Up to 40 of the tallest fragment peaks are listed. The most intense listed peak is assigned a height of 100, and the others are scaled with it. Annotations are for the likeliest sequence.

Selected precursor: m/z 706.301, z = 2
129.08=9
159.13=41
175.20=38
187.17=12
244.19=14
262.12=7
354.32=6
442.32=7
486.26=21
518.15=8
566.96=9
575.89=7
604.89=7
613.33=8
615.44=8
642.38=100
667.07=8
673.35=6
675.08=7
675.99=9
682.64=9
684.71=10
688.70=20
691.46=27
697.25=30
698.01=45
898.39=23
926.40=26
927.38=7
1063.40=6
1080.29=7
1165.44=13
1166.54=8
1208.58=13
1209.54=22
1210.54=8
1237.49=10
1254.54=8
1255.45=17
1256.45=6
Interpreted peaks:
ion	m/z
a2	159.13
y1	175.20
b2	187.17
b3	244.19
y2	262.12
y4	486.26
b11-H2O++	566.96
y11++	613.33
p-H2O++	697.25
a9	898.39
b9	926.40
b9 isotope	927.38
b10	1063.40
y11-NH3	1208.58
a12	1209.54
b12	1237.49
Plausible peptides:
* SVGATNMNEHSSR plus a sodium ion in place of a proton (+21.982 Da), site not determined: highly likely
Observed mass: 1410.587 Da

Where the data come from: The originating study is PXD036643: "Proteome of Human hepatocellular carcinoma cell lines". Taxonomy: Homo sapiens. Recorded for this sample: run type: fraction series; strain: HCCLM3; material: cultured cells; health: hepatocellular carcinoma; medium: DMEM with 10% fetal bovine serum; extract: whole-cell lysate tryptic peptides, high-pH reversed-phase fractionated; fraction: 1. The protease here was trypsin. The fragmentation method was HCD, and the measurements were made on Q Exactive HF. Low-resolution MS/MS; allow 0.5 m/z on fragment masses.